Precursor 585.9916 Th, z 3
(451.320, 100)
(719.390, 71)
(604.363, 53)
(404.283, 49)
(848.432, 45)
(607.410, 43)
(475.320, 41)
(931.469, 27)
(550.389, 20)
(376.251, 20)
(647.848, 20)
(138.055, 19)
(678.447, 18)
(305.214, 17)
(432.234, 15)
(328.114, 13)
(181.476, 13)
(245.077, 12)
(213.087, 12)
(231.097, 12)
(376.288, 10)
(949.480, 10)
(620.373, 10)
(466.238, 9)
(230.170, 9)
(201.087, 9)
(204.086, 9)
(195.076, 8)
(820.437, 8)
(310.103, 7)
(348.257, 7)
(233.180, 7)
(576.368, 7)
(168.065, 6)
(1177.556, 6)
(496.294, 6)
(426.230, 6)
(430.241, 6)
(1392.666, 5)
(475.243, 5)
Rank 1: [TMTpro]-VAEDETEAGVK[TMTpro] - 0.99
Modifications: a TMTpro tag on the N-terminus and a TMTpro tag on K11
Mass error: -1.0 ppm
Intensity explained: 73%
Protein: Amino acid transporter heavy chain SLC3A2 (Slc3a2, P10852)
Protein positions: 43-53
Protein's organism: Mus musculus
Measured neutral mass: 1754.953 Da
Order taken from the database: none
Marked peaks:
451.32  y1
719.39  b4
604.36  b3
404.28  b1
848.43  b5
607.41  y3
475.32  b2
931.47  b6-H2O
550.39  y2
678.45  y4
305.21  cleaved tag
245.08  internal ED
213.09  internal ET-H2O
231.10  internal ET
376.29  a1
949.48  b6
201.09  internal AE
820.44  a5
576.37  a3

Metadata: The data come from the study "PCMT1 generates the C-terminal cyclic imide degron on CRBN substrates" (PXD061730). The study's record names Homo sapiens and Mus musculus. Sample conditions: run type: fraction series; material: hippocampus; tmt channels: wild type and Crbn knockout mice (4 each); fraction: 4. Digestion protease: trypsin. Instrument used: Orbitrap Eclipse. Fragmentation used: HCD.